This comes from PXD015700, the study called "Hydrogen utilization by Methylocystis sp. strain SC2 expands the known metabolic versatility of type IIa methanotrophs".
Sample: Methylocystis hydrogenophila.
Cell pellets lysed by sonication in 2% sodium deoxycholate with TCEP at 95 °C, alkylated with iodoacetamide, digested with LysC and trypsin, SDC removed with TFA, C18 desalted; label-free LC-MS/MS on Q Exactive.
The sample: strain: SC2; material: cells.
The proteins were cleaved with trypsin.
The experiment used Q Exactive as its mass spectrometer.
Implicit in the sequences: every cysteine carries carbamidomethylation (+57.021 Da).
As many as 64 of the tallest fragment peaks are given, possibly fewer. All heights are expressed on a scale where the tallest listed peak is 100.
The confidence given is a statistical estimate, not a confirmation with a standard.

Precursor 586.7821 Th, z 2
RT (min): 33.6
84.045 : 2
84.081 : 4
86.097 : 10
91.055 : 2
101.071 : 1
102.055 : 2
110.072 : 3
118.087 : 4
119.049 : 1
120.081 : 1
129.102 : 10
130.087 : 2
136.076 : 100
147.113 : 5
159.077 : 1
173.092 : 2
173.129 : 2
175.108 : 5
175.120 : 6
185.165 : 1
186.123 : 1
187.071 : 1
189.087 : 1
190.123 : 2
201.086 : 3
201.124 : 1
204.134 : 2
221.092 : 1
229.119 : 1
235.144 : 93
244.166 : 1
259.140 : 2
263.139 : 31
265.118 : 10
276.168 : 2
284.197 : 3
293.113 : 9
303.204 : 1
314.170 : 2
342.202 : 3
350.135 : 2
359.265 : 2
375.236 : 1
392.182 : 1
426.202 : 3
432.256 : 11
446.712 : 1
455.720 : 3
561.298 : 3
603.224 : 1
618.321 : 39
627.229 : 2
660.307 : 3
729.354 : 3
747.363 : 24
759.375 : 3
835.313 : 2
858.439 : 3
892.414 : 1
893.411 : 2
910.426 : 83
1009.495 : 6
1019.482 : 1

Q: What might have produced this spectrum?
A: YVYEGEGVTR
Confidence: 0.99

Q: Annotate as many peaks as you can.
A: 84.045 imm(E-H2O), 102.055 imm(E), 136.076 imm(Y), 159.077 internal-EG-CO, 173.129 internal-VT-CO, 175.120 y1, 187.071 internal-EG, 201.124 internal-VT, 235.144 a2, 259.140 y2-NH3, 263.139 b2, 265.118 internal-YE-CO, 276.168 y2, 293.113 internal-YE, 350.135 internal-YEG, 375.236 y3, 392.182 internal-VYE, 426.202 b3, 432.256 y4, 446.712 y8-H2O++, 455.720 y8++, 561.298 y5, 618.321 y6, 729.354 y7-H2O, 747.363 y7, 892.414 y8-H2O, 910.426 y8, 1009.495 y9

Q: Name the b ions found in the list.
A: b2 and b3.

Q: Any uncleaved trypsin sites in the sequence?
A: There are none.

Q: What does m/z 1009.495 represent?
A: m/z 1009.495 corresponds to y9, i.e. the last 9 residues (VYEGEGVTR), charge 1+.